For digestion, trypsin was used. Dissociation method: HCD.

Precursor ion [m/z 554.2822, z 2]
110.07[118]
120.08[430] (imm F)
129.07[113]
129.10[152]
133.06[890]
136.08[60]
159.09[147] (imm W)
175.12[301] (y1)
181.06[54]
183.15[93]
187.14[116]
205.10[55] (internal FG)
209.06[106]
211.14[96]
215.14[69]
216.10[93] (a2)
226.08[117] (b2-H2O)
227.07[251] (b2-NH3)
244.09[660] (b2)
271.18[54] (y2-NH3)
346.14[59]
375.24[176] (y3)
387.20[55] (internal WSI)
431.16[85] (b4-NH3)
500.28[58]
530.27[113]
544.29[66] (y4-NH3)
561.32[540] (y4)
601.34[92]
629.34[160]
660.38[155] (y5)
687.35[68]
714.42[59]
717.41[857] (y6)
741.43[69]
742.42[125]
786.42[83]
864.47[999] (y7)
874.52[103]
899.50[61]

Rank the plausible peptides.
DQFGVWSIR [very strong]

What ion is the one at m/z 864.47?
Peak at m/z 864.47, assigned y7: the last 7 residues (FGVWSIR), charge 1+.

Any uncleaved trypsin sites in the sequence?
Count: 0.

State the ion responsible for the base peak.
The signal at m/z 864.47 corresponds to y7, namely the last 7 residues (FGVWSIR), charge 1+.

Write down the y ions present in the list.
y1, y3, y4, y5, y6 and y7.